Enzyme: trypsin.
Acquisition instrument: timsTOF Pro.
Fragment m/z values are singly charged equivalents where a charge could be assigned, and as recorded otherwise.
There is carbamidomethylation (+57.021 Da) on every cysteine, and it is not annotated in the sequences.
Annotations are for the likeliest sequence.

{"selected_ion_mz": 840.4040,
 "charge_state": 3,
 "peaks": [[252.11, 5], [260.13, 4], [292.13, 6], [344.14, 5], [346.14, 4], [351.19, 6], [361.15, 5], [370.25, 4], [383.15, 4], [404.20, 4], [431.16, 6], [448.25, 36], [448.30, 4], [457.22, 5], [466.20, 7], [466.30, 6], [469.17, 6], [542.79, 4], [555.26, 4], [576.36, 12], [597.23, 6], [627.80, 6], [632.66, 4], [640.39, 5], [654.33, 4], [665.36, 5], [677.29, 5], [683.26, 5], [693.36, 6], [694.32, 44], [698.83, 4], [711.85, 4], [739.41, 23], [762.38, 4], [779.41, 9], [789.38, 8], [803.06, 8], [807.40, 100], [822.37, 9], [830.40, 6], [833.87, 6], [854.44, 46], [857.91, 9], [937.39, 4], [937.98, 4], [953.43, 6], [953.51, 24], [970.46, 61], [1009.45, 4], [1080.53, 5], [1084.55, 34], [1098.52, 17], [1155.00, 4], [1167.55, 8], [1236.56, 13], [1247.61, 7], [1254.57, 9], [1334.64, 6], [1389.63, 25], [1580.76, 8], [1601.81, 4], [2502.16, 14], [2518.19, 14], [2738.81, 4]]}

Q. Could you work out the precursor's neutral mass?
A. (m/z − 1.00728) × 3 = 2518.190 Da.

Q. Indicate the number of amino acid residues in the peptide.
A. Number of residues: 21.

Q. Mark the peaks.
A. y4 (448.25); y5 (576.36); y6 (739.41); y7 (854.44); y8 (953.51); y9 (1084.55); y9²⁺ (542.79); y10 (1247.61); y11 (1334.64); b2 (252.11); b4 (466.20); b6 (694.32); b7 (807.40); b7²⁺ (404.20); b8 (970.46); b9 (1098.52); b6-NH3 (677.29); b7-H2O (789.38); b8-NH3 (953.43); b9-H2O (1080.53); b10-H2O (1167.55); b11-H2O (1254.57); b11-H2O²⁺ (627.80); int YQ (292.13); int DLD (344.14); int SSYM (469.17)

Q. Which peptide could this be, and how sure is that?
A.
1. NHVDLDIYQSSYMVDYKPFGK | confident, 99%

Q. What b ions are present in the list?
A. b2, b4, b6, b7, b8 and b9.

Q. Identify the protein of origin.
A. Protein SPMIP9 (Spmip9, Q9DAG4), residues 10 to 30.

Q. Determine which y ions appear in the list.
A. y4, y5, y6, y7, y8, y9, y10 and y11.